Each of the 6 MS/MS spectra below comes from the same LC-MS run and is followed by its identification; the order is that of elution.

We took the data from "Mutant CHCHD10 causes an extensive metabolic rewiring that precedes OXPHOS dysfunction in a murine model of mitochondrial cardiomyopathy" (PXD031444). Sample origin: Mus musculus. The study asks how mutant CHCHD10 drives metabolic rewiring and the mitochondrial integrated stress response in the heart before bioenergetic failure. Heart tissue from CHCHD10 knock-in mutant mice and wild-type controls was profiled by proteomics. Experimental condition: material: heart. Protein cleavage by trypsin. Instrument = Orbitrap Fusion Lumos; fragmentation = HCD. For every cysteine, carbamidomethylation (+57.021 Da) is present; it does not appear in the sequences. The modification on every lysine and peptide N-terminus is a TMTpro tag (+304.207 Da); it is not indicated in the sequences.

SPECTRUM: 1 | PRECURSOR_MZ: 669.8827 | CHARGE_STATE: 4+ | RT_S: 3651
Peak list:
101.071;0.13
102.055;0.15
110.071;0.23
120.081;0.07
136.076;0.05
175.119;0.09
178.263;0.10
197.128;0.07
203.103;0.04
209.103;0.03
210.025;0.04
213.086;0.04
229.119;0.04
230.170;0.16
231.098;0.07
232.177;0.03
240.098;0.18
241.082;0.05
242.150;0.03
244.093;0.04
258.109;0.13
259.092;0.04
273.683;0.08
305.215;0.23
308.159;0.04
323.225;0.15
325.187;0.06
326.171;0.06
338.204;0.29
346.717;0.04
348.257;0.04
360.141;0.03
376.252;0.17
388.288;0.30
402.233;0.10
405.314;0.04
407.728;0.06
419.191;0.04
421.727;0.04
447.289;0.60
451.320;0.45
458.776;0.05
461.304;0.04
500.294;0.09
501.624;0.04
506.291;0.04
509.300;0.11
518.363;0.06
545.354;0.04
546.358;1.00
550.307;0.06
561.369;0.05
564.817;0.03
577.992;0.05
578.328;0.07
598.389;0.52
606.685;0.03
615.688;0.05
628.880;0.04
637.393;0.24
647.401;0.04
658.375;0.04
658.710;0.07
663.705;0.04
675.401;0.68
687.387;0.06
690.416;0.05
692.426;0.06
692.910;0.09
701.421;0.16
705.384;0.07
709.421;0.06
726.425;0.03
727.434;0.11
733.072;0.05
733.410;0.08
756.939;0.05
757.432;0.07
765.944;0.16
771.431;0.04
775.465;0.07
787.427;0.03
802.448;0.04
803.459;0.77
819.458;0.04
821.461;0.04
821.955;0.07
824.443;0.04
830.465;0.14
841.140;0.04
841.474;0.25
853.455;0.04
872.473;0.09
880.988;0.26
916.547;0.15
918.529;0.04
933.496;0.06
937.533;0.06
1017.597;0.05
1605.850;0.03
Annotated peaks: [(451.320, "y1 +K"), (598.389, "y2 +F"), (727.434, "y3 +E"), (841.474, "y4 +N"), (637.393, "y5²⁺ +K"), (701.421, "y6²⁺ +Q"), (765.944, "y7²⁺ +E"), (830.465, "y8²⁺ +E"), (880.988, "y9²⁺ +T"), (937.533, "y10²⁺ +L"), (376.252, "b1 +A"), (447.289, "b2 +A"), (546.358, "b3 +V"), (675.401, "b4 +E"), (803.459, "b5 +Q"), (916.547, "b6 +L"), (1017.597, "b7 +T"), (918.529, "b11²⁺"), (709.421, "y3-H2O"), (824.443, "y4-NH3"), (628.880, "y5-NH3²⁺"), (692.910, "y6-NH3²⁺"), (756.939, "y7-H2O²⁺"), (757.432, "y7-NH3²⁺"), (821.461, "y8-H2O²⁺"), (821.955, "y8-NH3²⁺"), (872.473, "y9-NH3²⁺"), (348.257, "a1"), (518.363, "a3"), (647.401, "a4"), (775.465, "a5"), (203.103, "int(TE-CO)"), (213.086, "int(TE-H2O)"), (229.119, "int(VE)"), (231.098, "int(TE)"), (240.098, "int(EQ-H2O)"), (241.082, "int(EE-H2O)"), (242.150, "int(QL)"), (244.093, "int(NE)"), (258.109, "int(EQ)"), (259.092, "int(EE)"), (360.141, "int(TEE)"), (561.369, "int(QK)"), (690.416, "int(EQK)"), (819.458, "int(EEQK)"), (101.071, "Imm-Q"), (102.055, "Imm-E"), (120.081, "Imm-F"), (305.215, "intact tag")]
Best hit: AAVEQLTEEQKNEFK, secure, 99%
Precursor mass error: +2.4 ppm

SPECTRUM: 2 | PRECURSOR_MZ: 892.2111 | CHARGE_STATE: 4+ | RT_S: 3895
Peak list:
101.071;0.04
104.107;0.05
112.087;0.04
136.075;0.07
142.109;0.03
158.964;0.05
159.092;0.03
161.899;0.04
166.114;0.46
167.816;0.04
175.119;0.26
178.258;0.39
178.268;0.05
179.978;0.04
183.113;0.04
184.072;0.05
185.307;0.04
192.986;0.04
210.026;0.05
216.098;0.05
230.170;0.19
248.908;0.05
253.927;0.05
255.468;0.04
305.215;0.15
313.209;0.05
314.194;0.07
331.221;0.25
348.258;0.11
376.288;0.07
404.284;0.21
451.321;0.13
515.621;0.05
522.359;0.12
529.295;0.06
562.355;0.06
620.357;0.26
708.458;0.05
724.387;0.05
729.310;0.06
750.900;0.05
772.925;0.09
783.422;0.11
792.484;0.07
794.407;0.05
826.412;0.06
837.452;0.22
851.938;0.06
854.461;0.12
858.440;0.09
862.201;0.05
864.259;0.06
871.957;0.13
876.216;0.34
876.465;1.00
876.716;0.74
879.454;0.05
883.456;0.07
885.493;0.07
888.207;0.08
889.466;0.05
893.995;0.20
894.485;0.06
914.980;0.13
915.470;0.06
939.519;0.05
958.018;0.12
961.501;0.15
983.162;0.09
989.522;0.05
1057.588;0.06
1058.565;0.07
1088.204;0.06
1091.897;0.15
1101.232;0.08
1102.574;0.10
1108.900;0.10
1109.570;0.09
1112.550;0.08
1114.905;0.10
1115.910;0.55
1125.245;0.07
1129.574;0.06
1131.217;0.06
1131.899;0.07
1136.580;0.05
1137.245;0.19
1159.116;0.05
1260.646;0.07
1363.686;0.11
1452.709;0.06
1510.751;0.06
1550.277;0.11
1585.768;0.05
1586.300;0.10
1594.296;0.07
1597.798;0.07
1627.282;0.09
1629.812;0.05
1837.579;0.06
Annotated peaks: [(175.119, "y1 +R"), (331.221, "y2 +R"), (166.114, "y2²⁺"), (1363.686, "y12"), (826.412, "y15²⁺ +SSN"), (404.284, "b1 +V"), (620.357, "b3 +TD"), (783.422, "b4 +Y"), (854.461, "b5 +A"), (1112.550, "b7 +EE"), (772.925, "b8²⁺ +K"), (837.452, "b9²⁺ +E"), (893.995, "b10²⁺ +I"), (958.018, "b11²⁺ +Q"), (313.209, "y2-H2O"), (314.194, "y2-NH3"), (885.493, "y8-CH4SO"), (794.407, "y15-CH4SO²⁺"), (376.288, "a1"), (876.216, "prec-CH4SO⁴⁺"), (101.071, "Imm-Q"), (112.087, "Imm-R-NH3"), (136.075, "Imm-Y"), (305.215, "intact tag"), (876.465, "prec-CH4SO⁴⁺+i"), (876.716, "prec-CH4SO⁴⁺+2i")]
Best hit: VTDYAEEKEIQSSNLETAM[Oxidation]SVIGDRR, probable, 90%
Precursor mass error: -2.1 ppm

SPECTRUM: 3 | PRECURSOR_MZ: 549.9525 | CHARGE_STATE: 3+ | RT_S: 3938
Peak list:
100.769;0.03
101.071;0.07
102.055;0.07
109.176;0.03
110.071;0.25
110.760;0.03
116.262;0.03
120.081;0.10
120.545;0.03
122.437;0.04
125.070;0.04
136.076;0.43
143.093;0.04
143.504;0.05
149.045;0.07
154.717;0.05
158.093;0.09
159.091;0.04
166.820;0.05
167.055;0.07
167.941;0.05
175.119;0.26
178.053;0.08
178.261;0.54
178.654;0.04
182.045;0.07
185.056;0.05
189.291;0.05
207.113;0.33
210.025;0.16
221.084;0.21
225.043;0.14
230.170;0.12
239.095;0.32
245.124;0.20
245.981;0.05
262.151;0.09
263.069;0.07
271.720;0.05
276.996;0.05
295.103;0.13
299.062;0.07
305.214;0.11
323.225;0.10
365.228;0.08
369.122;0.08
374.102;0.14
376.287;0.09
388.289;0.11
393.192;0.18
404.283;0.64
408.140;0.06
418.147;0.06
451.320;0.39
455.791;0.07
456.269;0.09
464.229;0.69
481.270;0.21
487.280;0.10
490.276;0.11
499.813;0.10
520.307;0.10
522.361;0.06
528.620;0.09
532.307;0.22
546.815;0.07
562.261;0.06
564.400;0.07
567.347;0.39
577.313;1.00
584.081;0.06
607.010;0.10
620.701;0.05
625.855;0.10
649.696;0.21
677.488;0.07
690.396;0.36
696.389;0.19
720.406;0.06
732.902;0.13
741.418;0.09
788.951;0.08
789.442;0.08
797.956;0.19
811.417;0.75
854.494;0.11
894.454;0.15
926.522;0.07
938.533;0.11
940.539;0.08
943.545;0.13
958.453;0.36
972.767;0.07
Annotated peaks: [(175.119, "y1 +R"), (262.151, "y2 +S"), (393.192, "y3 +M"), (464.229, "y4 +A"), (577.313, "y5 +L"), (690.396, "y6 +I"), (404.283, "b1 +V"), (567.347, "b2 +Y"), (696.389, "b3 +E"), (811.417, "b4 +D"), (958.453, "b5 +M[Oxidation]"), (158.093, "y1-NH3"), (245.124, "y2-NH3"), (894.454, "b5-CH4SO"), (376.287, "a1"), (528.620, "prec-CH4SO³⁺"), (263.069, "int(DM[Oxidation])"), (408.140, "int(YED)"), (102.055, "Imm-E"), (136.076, "Imm-Y"), (305.214, "intact tag")]
Best hit: VYEDM[Oxidation]ILAMSR, secure, 99%
Precursor mass error: +1.5 ppm

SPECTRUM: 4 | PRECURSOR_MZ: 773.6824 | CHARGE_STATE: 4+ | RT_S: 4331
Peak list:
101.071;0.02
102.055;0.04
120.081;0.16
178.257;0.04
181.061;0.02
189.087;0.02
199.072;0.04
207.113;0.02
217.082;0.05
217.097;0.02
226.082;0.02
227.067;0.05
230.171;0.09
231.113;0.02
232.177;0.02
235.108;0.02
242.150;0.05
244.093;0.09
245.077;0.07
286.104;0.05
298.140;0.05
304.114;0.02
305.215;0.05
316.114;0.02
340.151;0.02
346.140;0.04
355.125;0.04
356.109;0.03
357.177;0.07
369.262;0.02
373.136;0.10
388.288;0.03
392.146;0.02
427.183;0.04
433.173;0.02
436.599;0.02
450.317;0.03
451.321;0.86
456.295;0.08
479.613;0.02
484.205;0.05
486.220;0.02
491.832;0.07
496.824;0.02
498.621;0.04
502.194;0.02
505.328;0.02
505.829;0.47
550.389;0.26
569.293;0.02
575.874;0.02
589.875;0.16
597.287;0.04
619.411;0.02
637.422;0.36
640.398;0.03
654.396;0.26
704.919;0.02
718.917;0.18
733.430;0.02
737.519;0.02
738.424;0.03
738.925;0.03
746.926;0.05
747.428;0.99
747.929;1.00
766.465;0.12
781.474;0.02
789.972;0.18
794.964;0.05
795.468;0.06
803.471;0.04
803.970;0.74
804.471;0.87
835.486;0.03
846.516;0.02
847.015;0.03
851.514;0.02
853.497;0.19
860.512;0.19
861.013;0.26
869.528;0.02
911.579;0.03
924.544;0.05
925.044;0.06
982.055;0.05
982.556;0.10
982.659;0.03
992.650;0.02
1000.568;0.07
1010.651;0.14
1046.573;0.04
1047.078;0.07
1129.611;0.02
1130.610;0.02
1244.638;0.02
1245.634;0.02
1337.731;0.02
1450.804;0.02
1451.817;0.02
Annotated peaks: [(451.321, "y1 +K"), (550.389, "y2 +V"), (637.422, "y3 +S"), (766.465, "y4 +E"), (853.497, "y5 +S"), (1000.568, "y6 +F"), (1129.611, "y7 +E"), (1244.638, "y8 +D"), (737.519, "b1 +K"), (369.262, "b1²⁺"), (911.579, "b3 +SS"), (456.295, "b3²⁺"), (1010.651, "b4 +V"), (505.829, "b4²⁺"), (589.875, "b6²⁺ +PA"), (654.396, "b7²⁺ +E"), (718.917, "b8²⁺ +E"), (747.428, "b9²⁺ +G"), (803.970, "b10²⁺ +L"), (860.512, "b11²⁺ +I"), (924.544, "b12²⁺ +Q"), (982.055, "b13²⁺ +D"), (1046.573, "b14²⁺ +E"), (619.411, "y3-H2O"), (835.486, "y5-H2O"), (982.556, "y6-H2O"), (496.824, "b4-H2O²⁺"), (738.424, "b9-H2O²⁺"), (794.964, "b10-H2O²⁺"), (851.514, "b11-H2O²⁺"), (982.659, "a4"), (189.087, "int(SE-CO)"), (199.072, "int(SE-H2O)"), (207.113, "int(FS-CO)"), (217.082, "int(SE)"), (217.097, "int(FS-H2O)"), (227.067, "int(DE-H2O)"), (235.108, "int(FS)"), (242.150, "int(IQ)"), (244.093, "int(QD)"), (245.077, "int(DE)"), (286.104, "int(SES-H2O)"), (298.140, "int(PAE)"), (304.114, "int(SES)"), (316.114, "int(EEG)"), (355.125, "int(QDE-H2O)"), (357.177, "int(IQD)"), (373.136, "int(QDE)"), (392.146, "int(DEF)"), (427.183, "int(PAEE)"), (484.205, "int(PAEEG)"), (486.220, "int(IQDE)"), (597.287, "int(PAEEGL)"), (101.071, "Imm-Q"), (102.055, "Imm-E"), (120.081, "Imm-F"), (305.215, "intact tag"), (738.925, "b9-H2O²⁺+i"), (747.929, "b9²⁺+i"), (795.468, "b10-H2O²⁺+i"), (804.471, "b10²⁺+i"), (861.013, "b11²⁺+i"), (925.044, "b12²⁺+i"), (1047.078, "b14²⁺+i"), (1130.610, "y7+i"), (1245.634, "y8+i")]
Best hit: KSSVPAEEGLIQDEFSESVK, secure, 99%
Precursor mass error: +3.2 ppm

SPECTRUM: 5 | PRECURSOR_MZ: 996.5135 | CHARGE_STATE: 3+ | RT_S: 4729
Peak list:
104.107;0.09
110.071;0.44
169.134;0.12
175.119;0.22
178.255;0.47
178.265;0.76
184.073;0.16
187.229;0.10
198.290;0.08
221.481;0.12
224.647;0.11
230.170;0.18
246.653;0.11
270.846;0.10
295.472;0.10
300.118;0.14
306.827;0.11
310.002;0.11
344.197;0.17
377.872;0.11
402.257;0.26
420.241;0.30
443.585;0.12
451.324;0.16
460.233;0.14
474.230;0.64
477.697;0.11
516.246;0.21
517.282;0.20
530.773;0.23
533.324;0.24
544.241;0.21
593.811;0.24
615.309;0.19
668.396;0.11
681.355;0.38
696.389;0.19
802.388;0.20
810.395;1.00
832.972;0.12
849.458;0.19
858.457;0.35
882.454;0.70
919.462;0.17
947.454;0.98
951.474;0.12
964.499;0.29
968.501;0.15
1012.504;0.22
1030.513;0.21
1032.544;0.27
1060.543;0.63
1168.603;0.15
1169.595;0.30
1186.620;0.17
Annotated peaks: [(175.119, "y1 +R"), (402.257, "y3 +AR"), (517.282, "y4 +D"), (919.462, "y8"), (460.233, "y8²⁺"), (1186.620, "y11 +PVA"), (593.811, "y11²⁺"), (858.457, "y16²⁺"), (964.499, "y18²⁺ +PD"), (681.355, "b3 +FND"), (810.395, "b4 +E"), (947.454, "b5 +H"), (474.230, "b5²⁺"), (1060.543, "b6 +I"), (530.773, "b6²⁺"), (802.388, "b11²⁺"), (1168.603, "y11-H2O"), (1169.595, "y11-NH3"), (849.458, "y16-H2O²⁺"), (1032.544, "a6"), (300.118, "int(PDS)"), (344.197, "int(PFV)"), (544.241, "int(PDSPF)"), (110.071, "Imm-H")]
Best hit: FNDEHIPDSPFVVPVASLSDDARR, probable, 90%
Precursor mass error: +2.6 ppm

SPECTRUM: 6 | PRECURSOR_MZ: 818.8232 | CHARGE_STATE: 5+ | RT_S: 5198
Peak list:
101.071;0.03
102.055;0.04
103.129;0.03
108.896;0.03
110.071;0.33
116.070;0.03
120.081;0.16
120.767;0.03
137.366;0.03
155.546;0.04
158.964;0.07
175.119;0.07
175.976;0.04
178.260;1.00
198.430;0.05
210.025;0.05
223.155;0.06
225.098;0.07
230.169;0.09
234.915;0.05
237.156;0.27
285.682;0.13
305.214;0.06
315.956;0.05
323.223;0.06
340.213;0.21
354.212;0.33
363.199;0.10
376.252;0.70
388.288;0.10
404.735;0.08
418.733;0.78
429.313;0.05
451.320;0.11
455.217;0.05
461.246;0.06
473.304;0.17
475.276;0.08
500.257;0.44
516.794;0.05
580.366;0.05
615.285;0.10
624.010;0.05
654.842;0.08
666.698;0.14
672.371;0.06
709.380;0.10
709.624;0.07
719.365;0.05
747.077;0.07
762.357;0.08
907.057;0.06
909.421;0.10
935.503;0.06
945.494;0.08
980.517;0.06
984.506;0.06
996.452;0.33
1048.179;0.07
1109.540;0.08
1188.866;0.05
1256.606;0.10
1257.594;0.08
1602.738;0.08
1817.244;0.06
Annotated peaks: [(175.119, "y1 +R"), (363.199, "y3 +ST"), (500.257, "y4 +H"), (615.285, "y5 +D"), (762.357, "y6 +F"), (909.421, "y7 +F"), (455.217, "y7²⁺"), (996.452, "y8 +S"), (1109.540, "y9 +L"), (1256.606, "y10 +F"), (376.252, "b1 +A"), (473.304, "b2 +P"), (354.212, "b4²⁺ +PH"), (418.733, "b5²⁺ +E"), (475.276, "b6²⁺ +L"), (654.842, "b9²⁺ +TEE"), (719.365, "b10²⁺ +E"), (935.503, "b11²⁺ +K"), (624.010, "b11³⁺"), (666.698, "b12³⁺ +Q"), (709.380, "b13³⁺ +Q"), (747.077, "b14³⁺ +I"), (945.494, "b19³⁺"), (516.794, "b7-H2O²⁺"), (225.098, "int(HS)"), (101.071, "Imm-Q"), (102.055, "Imm-E"), (110.071, "Imm-H"), (120.081, "Imm-F"), (305.214, "intact tag")]
Best hit: APPHELTEEEKQQILHSEEFLSFFDHSTR, secure, 99%
Precursor mass error: +1.6 ppm